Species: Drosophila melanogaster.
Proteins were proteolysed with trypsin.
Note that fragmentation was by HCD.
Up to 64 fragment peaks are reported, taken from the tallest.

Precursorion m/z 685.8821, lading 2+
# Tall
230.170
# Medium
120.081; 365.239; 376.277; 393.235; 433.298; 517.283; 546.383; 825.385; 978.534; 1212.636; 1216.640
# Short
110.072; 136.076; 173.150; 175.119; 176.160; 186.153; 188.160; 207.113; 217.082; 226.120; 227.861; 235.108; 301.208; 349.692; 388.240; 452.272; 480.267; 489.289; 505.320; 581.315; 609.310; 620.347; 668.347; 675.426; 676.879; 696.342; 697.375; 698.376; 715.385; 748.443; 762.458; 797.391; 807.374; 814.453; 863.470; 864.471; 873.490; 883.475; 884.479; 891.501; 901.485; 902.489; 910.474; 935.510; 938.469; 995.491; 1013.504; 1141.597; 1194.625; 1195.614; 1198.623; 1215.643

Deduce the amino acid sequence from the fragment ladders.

A precursor at m/z 685.8821 with charge 2+ means a neutral mass of 1369.750 Da.

y ladder, starting at 19.018 for water plus a proton, read from the C-terminus:
y1 376.277: +357.259 = K(+229.16)
y2 433.298: +57.021 = G
y3 546.383: +113.085 = L/I
y4 675.426: +129.043 = E
y5 762.458: +87.032 = S
y6 891.501: +129.043 = E
y7 978.534: +87.033 = S
Mass difference, last y ion to MH+: 392.22 = Y with the terminal +229.16

b ions: N-terminus first, starting mass one proton (1.007):
b1 393.235: +392.228 = Y with the terminal +229.16
b2 480.267: +87.032 = S
b3 609.310: +129.043 = E
b4 696.342: +87.032 = S
b5 825.385: +129.043 = E
b6 938.469: +113.084 = L/I
b7 995.491: +57.022 = G
From the last b ion up to MH+ less water: 357.26 = K(+229.16)

(tmt)-YSESELGK(tmt) is the matched peptide, and its calculated mass is 1369.749 Da. Caveat: nothing in these steps tells L from I.

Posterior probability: 99%
Peak identities:
230.170: tag ion
825.385: b5
433.298: y2
978.534: y7
376.277: y1
393.235: b1
546.383: y3
365.239: a1
762.458: y5
938.469: b6
797.391: a5
609.310: b3
696.342: b4
480.267: b2
581.315: a3
675.426: y4
995.491: b7
891.501: y6
136.076: immonium Y
452.272: a2
668.347: a4
910.474: a6
873.490: y6-H2O
676.879: precursor-H2O²⁺
807.374: b5-H2O